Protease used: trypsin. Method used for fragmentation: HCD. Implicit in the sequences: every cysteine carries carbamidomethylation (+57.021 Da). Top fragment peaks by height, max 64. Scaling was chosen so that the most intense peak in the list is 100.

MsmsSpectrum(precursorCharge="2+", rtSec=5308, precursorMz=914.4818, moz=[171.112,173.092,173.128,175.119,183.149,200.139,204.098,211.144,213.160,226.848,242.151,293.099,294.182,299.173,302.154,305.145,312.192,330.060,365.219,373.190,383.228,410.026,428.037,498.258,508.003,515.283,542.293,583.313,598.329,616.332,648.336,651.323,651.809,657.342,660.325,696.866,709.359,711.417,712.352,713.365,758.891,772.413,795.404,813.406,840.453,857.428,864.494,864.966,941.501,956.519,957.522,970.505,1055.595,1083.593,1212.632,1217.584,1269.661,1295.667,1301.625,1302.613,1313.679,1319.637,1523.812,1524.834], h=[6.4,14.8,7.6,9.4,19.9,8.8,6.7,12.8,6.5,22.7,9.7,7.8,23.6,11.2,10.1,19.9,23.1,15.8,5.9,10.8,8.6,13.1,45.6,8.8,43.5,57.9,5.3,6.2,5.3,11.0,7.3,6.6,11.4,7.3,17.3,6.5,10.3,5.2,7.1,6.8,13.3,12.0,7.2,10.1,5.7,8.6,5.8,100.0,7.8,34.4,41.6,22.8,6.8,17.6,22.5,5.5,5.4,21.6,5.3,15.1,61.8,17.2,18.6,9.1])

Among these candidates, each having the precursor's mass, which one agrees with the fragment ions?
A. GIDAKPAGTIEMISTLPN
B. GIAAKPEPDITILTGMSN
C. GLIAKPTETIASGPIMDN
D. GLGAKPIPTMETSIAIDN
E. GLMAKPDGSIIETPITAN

E, sequence GLMAKPDGSIIETPITAN. Matched b and y ions by option: 1 for A, 2 for B, 1 for C, 2 for D and 16 for E.

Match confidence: 0.99
Fragment assignments: 171.112 b2 | 204.098 y2 | 294.182 TPI-H2O internal | 302.154 b3 | 305.145 y3 | 312.192 TPI internal | 373.190 b4 | 383.228 PITA internal | 498.258 y5-NH3 | 515.283 y5 | 542.293 b11++ | 583.313 PDGSII internal | 616.332 y6 | 648.336 b13-H2O++ | 657.342 b13++ | 696.866 b14-H2O++ | 713.365 b7 | 840.453 y8-H2O | 857.428 b9 | 970.505 b10 | 1055.595 a11 | 1083.593 b11 | 1212.632 b12 | 1295.667 b13-H2O | 1313.679 b13 | 1523.812 b15